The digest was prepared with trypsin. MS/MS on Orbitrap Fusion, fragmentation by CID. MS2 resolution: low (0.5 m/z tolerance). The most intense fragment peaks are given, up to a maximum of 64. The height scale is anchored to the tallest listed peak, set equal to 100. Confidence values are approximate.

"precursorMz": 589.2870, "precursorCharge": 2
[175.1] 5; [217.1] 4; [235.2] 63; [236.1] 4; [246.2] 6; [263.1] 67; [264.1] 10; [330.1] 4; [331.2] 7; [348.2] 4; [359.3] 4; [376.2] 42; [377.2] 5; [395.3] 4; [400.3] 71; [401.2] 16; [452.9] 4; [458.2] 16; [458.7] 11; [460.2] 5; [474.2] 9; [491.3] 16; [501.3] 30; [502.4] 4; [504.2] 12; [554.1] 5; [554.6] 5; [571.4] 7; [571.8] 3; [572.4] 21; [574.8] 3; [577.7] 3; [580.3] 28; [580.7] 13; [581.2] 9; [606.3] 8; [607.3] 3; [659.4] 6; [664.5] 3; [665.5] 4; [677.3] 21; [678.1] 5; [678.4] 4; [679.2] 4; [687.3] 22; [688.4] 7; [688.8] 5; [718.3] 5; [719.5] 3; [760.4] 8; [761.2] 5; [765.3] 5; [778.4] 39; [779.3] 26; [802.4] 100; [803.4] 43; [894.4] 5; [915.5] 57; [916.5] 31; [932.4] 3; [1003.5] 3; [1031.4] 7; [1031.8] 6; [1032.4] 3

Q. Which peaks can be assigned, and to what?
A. a2 235.2, y2 246.2, b2 263.1, a3 348.2, b3 376.2, b3 iso1 377.2, y4 400.3, y4 iso1 401.2, y9^2 458.2, b4-NH3 474.2, b4 491.3, y5 501.3, y5 iso1 502.4, y6 572.4, p-H2O^2 580.3, b5 606.3, b5 iso1 607.3, b6-H2O 659.4, b6 677.3, y7 687.3, y7 iso1 688.4, b7-H2O 760.4, b7-H2O iso1 761.2, b7 778.4, y8 802.4, y8 iso1 803.4, y9 915.5, y9 iso1 916.5, b9 932.4, a10 1003.5, b10 1031.4

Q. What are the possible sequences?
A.
* DFIDDATPGVK (0.99)